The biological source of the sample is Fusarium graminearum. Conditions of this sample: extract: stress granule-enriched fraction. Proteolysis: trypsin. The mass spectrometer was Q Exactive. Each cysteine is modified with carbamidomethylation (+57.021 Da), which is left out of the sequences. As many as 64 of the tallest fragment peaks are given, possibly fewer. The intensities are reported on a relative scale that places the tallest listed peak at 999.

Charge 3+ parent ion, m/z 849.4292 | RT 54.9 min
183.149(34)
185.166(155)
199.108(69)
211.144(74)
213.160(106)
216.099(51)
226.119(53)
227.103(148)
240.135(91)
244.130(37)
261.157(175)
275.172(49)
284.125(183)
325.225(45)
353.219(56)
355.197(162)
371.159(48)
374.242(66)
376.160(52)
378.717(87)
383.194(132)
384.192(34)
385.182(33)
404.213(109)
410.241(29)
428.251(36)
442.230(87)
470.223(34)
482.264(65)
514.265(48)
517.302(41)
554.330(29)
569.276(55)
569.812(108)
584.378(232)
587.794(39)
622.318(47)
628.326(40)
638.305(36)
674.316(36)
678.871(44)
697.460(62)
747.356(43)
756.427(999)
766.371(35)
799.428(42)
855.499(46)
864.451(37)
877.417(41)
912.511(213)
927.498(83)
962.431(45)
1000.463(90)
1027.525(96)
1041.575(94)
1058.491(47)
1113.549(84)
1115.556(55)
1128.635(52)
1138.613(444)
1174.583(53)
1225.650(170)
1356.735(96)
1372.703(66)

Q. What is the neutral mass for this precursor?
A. Using (m/z − 1.00728) × 3, the mass is 2545.266 Da.

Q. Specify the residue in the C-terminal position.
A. It is lysine (K).

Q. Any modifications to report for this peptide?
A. No.

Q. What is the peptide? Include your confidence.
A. IVSQSQGVNNFFSPEGVPAAIEGAK, 90%

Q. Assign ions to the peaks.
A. 185.166 is a2 | 199.108 is PE-CO internal | 213.160 is b2 | 216.099 is SQ internal | 227.103 is PE internal | 240.135 is PAA internal | 275.172 is y3 | 284.125 is PEG internal | 353.219 is PAAI internal | 371.159 is SPEG internal | 376.160 is NNF internal | 378.717 is y8²⁺ | 383.194 is PEGV internal | 385.182 is GVNN internal | 404.213 is y4 | 410.241 is b4-H2O | 428.251 is b4 | 482.264 is PAAIE internal | 517.302 is y5 | 569.812 is y12²⁺ | 756.427 is y8 | 799.428 is b8 | 855.499 is y9 | 912.511 is y10 | 1027.525 is b10 | 1041.575 is y11 | 1115.556 is y22-NH3²⁺ | 1138.613 is y12 | 1174.583 is b11 | 1225.650 is y13 | 1372.703 is y14

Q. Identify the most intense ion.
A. mz=756.427; ion=y8; description=the last 8 residues (PAAIEGAK), charge 1+